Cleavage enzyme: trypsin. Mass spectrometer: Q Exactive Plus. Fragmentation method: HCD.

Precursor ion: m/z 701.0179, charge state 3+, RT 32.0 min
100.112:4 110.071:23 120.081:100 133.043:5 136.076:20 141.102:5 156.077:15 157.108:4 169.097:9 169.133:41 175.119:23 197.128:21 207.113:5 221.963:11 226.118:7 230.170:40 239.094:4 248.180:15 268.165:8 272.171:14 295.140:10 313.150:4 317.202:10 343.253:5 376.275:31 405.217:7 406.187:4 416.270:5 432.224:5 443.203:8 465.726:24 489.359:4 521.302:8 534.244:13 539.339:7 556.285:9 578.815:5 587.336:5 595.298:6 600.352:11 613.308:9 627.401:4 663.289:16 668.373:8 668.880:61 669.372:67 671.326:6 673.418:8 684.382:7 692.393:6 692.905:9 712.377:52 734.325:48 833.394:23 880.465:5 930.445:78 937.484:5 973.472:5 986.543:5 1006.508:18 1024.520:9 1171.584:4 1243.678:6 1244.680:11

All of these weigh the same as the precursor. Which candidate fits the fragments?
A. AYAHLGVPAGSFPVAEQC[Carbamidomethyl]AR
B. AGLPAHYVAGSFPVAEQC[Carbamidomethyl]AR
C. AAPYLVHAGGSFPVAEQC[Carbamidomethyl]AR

AYAHLGVPAGSFPVAEQC[Carbamidomethyl]AR, listed as A. Compare the matched b and y ions: 17 for A, 13 for B and 12 for C.

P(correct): 99%
Fragment assignments:
ion	m/z
imm. H	110.071
imm. F	120.081
imm. C(cam)	133.043
imm. Y	136.076
PA-CO internal	141.102
y1-H2O	157.108
PA internal	169.097
VP-CO internal	169.133
y1	175.119
VP internal	197.128
a2	207.113
PAG internal	226.118
VPA internal	268.165
PAGS internal	313.150
b8²⁺	405.217
y3	406.187
b4	443.203
y8²⁺	465.726
y4	534.244
b5	556.285
b6-H2O	595.298
b6	613.308
y5	663.289
a7	684.382
b7	712.377
y6	734.325
y7	833.394
b9	880.465
y8	930.445
b10	937.484
b11-H2O	1006.508
b11	1024.520
b12	1171.584